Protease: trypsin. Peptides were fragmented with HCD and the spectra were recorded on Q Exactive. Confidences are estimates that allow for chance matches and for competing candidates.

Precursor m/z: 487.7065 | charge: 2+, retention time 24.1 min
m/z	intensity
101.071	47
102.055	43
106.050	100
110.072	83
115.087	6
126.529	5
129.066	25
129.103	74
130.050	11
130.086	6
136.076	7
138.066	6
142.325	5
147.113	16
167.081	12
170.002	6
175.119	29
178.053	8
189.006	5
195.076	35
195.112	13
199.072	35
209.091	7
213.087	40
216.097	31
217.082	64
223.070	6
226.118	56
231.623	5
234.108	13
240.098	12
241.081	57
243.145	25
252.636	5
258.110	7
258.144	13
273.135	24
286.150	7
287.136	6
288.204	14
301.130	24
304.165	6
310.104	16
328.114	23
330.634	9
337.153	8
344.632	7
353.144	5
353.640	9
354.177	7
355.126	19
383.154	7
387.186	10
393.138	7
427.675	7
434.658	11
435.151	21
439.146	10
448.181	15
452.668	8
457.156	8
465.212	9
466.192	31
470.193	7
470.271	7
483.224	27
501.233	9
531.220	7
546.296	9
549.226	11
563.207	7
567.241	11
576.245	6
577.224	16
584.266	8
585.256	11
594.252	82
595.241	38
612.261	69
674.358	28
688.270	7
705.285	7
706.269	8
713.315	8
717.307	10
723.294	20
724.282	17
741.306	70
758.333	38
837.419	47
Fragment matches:
y1 106.050
y2 234.108
b2 241.081
b3 355.126
b4 483.224
b5 612.261
b6 741.306
y2-H2O 216.097
y2-NH3 217.082
y6-NH3 717.307
b2-H2O 223.070
b4-H2O 465.212
b4-NH3 466.192
b5-H2O 594.252
b5-NH3 595.241
b6-H2O 723.294
b6-NH3 724.282
a2 213.087
a5 584.266
a6 713.315
int(KEE) 387.186
int(ENKE) 501.233
imm Q 101.071
imm E 102.055
Candidates:
#1 (-17.03)-QENKEEQS | 0.99
Modifications: cyclisation to pyroglutamate on the N-terminus; Chemical formula: C38H59N11O19; Precursor mass error: -0.4 ppm; Backbone bonds with an ion: 6 of 7; Residues whose order the peaks leave open: Q1-E2